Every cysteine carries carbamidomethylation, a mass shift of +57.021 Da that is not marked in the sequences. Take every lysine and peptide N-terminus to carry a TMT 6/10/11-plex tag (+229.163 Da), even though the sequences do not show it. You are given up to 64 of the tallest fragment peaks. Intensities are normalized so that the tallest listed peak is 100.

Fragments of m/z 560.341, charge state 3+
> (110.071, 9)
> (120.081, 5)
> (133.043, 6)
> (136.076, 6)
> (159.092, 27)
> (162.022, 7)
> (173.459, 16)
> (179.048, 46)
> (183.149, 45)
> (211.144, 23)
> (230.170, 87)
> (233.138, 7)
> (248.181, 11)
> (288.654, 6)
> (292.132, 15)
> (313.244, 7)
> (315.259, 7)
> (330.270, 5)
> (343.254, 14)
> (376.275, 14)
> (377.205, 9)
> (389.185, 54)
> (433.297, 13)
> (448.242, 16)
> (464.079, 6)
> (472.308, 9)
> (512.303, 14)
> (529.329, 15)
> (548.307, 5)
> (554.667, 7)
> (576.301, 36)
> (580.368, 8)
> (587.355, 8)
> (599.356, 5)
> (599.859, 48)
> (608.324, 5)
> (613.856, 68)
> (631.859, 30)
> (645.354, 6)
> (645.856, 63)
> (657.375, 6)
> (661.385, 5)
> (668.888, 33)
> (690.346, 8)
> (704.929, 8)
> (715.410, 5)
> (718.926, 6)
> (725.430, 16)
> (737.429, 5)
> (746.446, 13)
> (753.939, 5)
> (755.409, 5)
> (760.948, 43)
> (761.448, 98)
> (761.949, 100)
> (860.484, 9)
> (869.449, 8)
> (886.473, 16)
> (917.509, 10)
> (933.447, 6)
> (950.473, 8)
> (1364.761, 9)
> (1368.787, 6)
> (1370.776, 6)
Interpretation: IYNYYKK (0.90)
Matched intensity: 14%
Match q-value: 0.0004
From protein: Transaldolase (TALDO1, P37837)
Taxon: Homo sapiens
Measured neutral mass: 1678.001 Da
Peak assignments: 136.076: imm. Y; 230.170: intact tag; 315.259: a1+; 343.254: b1+; 376.275: y1+; 554.667: parent-NH3+++; 587.355: y5++; 668.888: y6++

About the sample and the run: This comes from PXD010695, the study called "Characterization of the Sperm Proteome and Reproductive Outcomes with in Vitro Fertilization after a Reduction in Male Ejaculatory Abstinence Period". This sample is of Homo sapiens origin. Recorded for this sample: material: sperm from semen; clinical group: normal. Cleavage enzyme: trypsin. Instrument = Orbitrap Fusion; fragmentation = HCD.